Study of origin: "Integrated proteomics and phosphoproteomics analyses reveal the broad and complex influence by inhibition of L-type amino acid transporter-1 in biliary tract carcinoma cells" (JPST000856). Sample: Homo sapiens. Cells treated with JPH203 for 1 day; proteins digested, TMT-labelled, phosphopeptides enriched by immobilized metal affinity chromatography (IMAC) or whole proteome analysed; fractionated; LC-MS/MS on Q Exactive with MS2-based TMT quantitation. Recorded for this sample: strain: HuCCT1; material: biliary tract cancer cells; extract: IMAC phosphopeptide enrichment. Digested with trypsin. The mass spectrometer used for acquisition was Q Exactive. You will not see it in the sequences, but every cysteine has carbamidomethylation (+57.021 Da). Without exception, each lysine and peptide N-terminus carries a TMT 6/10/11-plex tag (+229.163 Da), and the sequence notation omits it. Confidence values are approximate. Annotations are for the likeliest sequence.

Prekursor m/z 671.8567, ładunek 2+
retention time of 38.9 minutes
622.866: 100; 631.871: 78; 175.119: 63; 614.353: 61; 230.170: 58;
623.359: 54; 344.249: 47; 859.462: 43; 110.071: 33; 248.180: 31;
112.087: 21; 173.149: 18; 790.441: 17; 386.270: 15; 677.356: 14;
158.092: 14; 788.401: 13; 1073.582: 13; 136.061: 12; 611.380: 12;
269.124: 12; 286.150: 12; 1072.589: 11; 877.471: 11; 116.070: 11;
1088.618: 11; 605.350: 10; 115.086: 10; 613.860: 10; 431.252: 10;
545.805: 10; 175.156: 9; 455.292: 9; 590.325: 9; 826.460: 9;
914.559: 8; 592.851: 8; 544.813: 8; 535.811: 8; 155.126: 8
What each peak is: {"175.119": "y1 +R", "590.325": "y5", "677.356": "y6 +S", "790.441": "y7 +I", "386.270": "b1 +R", "158.092": "y1-NH3", "286.150": "y2-NH3", "859.462": "y8-H3PO4", "455.292": "b2-H3PO4", "535.811": "b8-H3PO4^2", "622.866": "p-H3PO4^2", "112.087": "imm(R-NH3)", "230.170": "tag ion"}
Candidate sequences:
#1 RS[+79.9663]ISSTVQR: confident, 99%
Modifications: phosphorylation on S2
Molecular formula: C49[13C]4H97N17[15N]O20P
Calculated monoisotopic mass: 1341.6969 Da
Mass error: +1.5 ppm
Backbone bonds with an ion: 5 of 8
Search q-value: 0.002
Protein: Inactive rhomboid protein 2 (RHBDF2, Q6PJF5)
Location: 384-392
Neutral mass: 1341.699 Da
Order taken from the database: S5-Q8